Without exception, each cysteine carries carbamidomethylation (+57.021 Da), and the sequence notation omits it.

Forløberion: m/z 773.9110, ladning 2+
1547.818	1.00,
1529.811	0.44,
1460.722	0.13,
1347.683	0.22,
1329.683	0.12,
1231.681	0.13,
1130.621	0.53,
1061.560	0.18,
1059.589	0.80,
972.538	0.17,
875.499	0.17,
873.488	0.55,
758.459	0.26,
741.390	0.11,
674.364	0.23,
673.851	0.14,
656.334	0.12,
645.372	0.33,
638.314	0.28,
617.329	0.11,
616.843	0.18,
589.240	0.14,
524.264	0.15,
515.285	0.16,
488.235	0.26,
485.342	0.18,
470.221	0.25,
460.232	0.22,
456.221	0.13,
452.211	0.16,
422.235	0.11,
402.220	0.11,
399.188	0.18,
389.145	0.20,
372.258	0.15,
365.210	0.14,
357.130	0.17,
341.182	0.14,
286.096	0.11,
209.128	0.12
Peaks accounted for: 372.258 [y3], 485.342 [y4], 645.372 [y5], 758.459 [y6], 873.488 [y7], 972.538 [y8], 1059.589 [y9], 1130.621 [y10], 1231.681 [y11], 673.851 [y12(2+)], 488.235 [b5], 1329.683 [y12-17], 399.188 [b4-18], 470.221 [b5-18], 656.334 [b7-18], 389.145 [int(DLC)]
Call: SLDTASVDLCIKPK
Probability correct: 99%
Elemental formula: C66H115N17O23S
Calculated monoisotopic mass: 1545.8072 Da
Explained intensity: 47%
Backbone bonds with an ion: 10 of 13
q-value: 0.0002
Protein match: Trimethyllysine dioxygenase, mitochondrial (Tmlhe, Q91ZE0)
Neutral mass: 1545.807 Da
Residues the ladder does not order: S1-L2, K12-K14

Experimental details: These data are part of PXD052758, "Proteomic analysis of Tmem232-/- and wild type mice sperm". Material from Mus musculus was analysed. Sample details: material: sperm from caudal epididymis; time: 8 weeks old; multiplexed genotypes: Tmem232 knockout and wild type. Digest: trypsin. Instrument used: timsTOF Pro. Fragments with a clear isotope pattern were recalculated as singly charged ions.